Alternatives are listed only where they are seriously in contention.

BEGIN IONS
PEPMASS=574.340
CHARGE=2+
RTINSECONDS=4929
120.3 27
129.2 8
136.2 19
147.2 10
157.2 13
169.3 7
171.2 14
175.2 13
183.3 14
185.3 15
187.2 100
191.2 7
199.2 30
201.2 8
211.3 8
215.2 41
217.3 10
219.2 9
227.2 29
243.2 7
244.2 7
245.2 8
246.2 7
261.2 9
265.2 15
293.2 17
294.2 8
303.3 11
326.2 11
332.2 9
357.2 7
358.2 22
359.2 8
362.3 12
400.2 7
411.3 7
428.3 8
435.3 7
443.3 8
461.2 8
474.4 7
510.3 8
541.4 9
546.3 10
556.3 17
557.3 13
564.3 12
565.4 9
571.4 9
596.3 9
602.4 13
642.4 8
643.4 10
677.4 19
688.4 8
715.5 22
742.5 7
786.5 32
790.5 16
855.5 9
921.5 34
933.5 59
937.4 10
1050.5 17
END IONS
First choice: TLFAIQDIVK, probability 99%
Formula: C54H90N12O15
Calculated mass: 1146.6649 Da
Intensity explained: 39%
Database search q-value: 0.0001
Source protein: Putative tail fibre protein (SPN3US_0239, G5DEY2)
Organism: Salmonella phage
Observed mass: 1146.665 Da
Identified fragments: 147.2 (y1), 246.2 (y2), 474.4 (y4), 602.4 (y5), 715.5 (y6), 358.2 (y6^2), 786.5 (y7), 933.5 (y8), 215.2 (b2), 362.3 (b3), 546.3 (b5), 129.2 (y1-H2O), 187.2 (a2), 120.3 (Imm-F)

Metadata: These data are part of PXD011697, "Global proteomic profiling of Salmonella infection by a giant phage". In terms of species, the sample is from Salmonella phage SPN3US. Experimental condition: material: cells; medium: M9CA medium with glucose. Proteolysis: trypsin. Acquisition instrument: Orbitrap Fusion Lumos. Expect fragment mass errors of up to 0.5 m/z.